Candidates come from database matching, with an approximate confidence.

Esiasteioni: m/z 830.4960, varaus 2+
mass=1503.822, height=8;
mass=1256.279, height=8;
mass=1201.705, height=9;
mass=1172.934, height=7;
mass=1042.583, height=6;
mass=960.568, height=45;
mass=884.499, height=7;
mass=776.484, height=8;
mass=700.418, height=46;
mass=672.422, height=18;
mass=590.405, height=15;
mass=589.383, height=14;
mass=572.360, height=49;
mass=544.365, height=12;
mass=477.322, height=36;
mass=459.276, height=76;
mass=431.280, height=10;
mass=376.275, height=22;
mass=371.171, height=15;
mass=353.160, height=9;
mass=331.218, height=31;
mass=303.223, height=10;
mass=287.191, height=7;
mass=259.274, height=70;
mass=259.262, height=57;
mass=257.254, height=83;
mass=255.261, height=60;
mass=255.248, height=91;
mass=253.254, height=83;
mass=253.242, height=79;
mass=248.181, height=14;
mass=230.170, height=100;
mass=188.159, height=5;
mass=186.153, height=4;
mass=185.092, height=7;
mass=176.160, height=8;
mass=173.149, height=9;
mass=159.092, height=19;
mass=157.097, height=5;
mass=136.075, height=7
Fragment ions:
y1	376.275
y2	477.322
y3	590.405
y4	776.484
y6	960.568
y8	1201.705
b1	331.218
b2	459.276
b3	572.360
b4	700.418
b6	884.499
a1	303.223
a2	431.280
a3	544.365
a4	672.422
internal-PSW-H2O	353.160
internal-PSW	371.171
immonium W	159.092
intact tag	230.170
Hits:
1. (tmt)-TQLQPSWITK(tmt) [0.99]
PTMs: a TMT 6/10/11-plex tag on the N-terminus and a TMT 6/10/11-plex tag on K10
Mass error: +0.8 ppm
Bonds covered: 8 of 9
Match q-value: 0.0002
Taxon: Mytilus galloprovincialis

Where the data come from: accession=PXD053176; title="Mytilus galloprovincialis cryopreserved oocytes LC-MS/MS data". The sample analysed here came from Mytilus galloprovincialis. The sample: material: oocytes; multiplexed conditions: seawater control, DMSO 1.5 M, ethylene glycol 1.5 M, each cryoprotectant with flash freezing or monitored slow freezing; fraction: 7. The digestion used trypsin. MS/MS acquired on LTQ Orbitrap Elite.